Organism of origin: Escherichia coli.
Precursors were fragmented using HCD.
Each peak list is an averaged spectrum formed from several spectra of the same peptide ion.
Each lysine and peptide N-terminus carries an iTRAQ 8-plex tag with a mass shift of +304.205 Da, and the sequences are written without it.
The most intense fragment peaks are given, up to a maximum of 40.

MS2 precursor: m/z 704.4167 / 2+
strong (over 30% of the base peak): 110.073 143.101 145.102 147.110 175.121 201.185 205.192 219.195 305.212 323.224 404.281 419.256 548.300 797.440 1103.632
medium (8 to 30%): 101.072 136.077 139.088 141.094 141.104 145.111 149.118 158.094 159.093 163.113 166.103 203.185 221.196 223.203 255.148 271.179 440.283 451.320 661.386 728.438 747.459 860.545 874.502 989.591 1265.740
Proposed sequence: NEIVNFVLR [99%]
Mods: only the fixed ones | Formula: C57[13C]7H106N17[15N]O17 | Theoretical neutral mass: 1406.8189 Da | Stretches of unproven order: V4-N5, F6-L8
Peaks accounted for: 158.09 -> y1-NH3, 175.12 -> y1, 271.18 -> y2-NH3, 305.21 -> tag ion, 419.26 -> b1, 548.30 -> b2, 661.39 -> b3, 747.46 -> y6, 860.55 -> y7, 874.50 -> b5, 989.59 -> y8, 1103.63 -> b7-NH3